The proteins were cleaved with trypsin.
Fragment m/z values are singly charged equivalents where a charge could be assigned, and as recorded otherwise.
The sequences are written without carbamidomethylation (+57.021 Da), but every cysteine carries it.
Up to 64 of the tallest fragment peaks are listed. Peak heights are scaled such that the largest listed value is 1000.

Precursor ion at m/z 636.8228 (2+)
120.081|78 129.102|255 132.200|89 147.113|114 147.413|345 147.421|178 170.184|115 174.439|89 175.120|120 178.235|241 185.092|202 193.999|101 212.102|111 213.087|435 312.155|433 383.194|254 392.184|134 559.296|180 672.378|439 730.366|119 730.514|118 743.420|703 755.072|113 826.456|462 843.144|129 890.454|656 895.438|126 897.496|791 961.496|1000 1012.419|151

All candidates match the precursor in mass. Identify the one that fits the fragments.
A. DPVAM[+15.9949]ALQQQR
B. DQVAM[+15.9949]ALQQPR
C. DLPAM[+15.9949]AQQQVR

A - DPVAM[+15.9949]ALQQQR. b and y ions with a match: 9 for A, 1 for B and 1 for C.

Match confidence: near certain, 99%
Peak annotations: 175.120 is y1 | 559.296 is y4 | 672.378 is y5 | 743.420 is y6 | 890.454 is y7 | 961.496 is y8 | 213.087 is b2 | 312.155 is b3 | 383.194 is b4 | 826.456 is y7-CH4SO | 897.496 is y8-CH4SO | 185.092 is a2